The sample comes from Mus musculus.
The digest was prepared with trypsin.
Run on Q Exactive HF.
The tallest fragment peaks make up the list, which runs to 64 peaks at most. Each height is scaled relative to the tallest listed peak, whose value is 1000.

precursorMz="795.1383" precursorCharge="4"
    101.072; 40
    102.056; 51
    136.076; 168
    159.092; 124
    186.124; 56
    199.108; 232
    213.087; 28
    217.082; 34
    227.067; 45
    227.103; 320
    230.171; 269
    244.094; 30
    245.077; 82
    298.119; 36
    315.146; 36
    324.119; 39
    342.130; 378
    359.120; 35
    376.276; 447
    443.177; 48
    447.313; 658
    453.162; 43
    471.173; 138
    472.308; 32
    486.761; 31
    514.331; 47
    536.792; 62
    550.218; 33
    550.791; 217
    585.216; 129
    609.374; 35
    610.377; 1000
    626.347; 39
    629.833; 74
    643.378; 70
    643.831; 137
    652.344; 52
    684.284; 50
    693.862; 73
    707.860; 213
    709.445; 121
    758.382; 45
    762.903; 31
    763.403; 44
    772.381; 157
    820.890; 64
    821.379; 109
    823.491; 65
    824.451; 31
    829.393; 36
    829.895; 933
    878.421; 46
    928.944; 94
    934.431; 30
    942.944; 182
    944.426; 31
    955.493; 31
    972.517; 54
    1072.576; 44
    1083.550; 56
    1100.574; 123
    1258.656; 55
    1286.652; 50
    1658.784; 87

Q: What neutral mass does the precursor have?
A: From (m/z − 1.00728) × 4 we get 3176.524 Da.

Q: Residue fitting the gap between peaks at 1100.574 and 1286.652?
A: Subtraction gives 186.078, which matches the residue mass of tryptophan (W) (186.079).

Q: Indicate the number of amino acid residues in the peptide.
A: A total of 22 residues.

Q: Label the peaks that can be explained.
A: y1 376.276, y2 447.313, y3 610.377, y4 709.445, y5 823.491, b2 514.331, b3 643.378, b6 972.517, b6²⁺ 486.761, b7 1100.574, b7²⁺ 550.791, b8 1286.652, b8²⁺ 643.831, b9²⁺ 707.860, b10²⁺ 772.381, b11 1658.784, b11²⁺ 829.895, b12²⁺ 878.421, b13²⁺ 942.944, b3-NH3 626.347, b5-NH3 824.451, b6-NH3 955.493, b7-NH3 1083.550, b11-H2O²⁺ 820.890, b11-NH3²⁺ 821.379, b13-NH3²⁺ 934.431, a7 1072.576, a8 1258.656, PT internal 199.108, DP internal 213.087, ED-CO internal 217.082, ED-H2O internal 227.067, EP internal 227.103, EN internal 244.094, ED internal 245.077, QW internal 315.146, EDP-H2O internal 324.119, EDP internal 342.130, DEN internal 359.120, EDPE internal 471.173, PEDEN internal 585.216, PEDENV internal 684.284, immonium Q 101.072, immonium E 102.056, immonium Y 136.076, immonium W 159.092, intact tag 230.171

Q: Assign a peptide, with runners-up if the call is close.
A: [+229.1629]-QREPTMQWQEDPEPEDENVYAK[+229.1629]
Chance of being right: 99%

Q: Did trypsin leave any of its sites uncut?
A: The missed-cleavage count is 1, with no cut after R2.